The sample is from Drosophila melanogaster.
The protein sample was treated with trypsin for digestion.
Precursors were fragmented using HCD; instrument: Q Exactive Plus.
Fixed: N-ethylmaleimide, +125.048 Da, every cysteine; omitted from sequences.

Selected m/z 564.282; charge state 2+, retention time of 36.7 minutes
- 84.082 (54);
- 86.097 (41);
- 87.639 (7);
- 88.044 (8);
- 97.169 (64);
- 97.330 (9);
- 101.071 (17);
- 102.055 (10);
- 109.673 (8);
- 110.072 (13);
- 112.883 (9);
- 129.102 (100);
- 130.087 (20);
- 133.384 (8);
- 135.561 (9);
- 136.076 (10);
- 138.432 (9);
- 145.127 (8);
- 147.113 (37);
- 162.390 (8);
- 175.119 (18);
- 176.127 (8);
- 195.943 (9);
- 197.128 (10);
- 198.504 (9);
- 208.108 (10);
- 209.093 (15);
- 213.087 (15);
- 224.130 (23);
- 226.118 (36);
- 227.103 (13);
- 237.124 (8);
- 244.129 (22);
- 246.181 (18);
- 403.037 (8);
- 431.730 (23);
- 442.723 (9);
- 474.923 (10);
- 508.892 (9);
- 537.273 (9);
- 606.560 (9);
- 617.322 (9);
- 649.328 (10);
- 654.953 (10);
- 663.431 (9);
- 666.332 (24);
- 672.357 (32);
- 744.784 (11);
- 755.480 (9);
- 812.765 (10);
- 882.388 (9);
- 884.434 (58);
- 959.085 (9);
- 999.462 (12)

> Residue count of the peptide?
The peptide has 10 residues.

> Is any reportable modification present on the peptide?
Modifications to report: none.

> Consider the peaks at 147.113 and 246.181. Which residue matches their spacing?
gap=99.068; residue=valine (V); residue mass=99.068

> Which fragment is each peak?
- y1, 147.113
- y2, 246.181
- y6, 672.357
- y8, 884.434
- y8^2, 442.723
- y9, 999.462
- b2, 244.129
- b8, 882.388
- y1-18, 129.102
- y1-17, 130.087
- b2-18, 226.118
- b2-17, 227.103
- imm. K-17, 84.082
- imm. E, 102.055

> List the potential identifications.
  KDPDPEAEVK	99%

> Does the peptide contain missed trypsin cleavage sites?
Cleavage did not occur after K1; the total is 1.

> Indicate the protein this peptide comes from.
Protein enabled (ena, Q8T4F7), residues 857 to 866.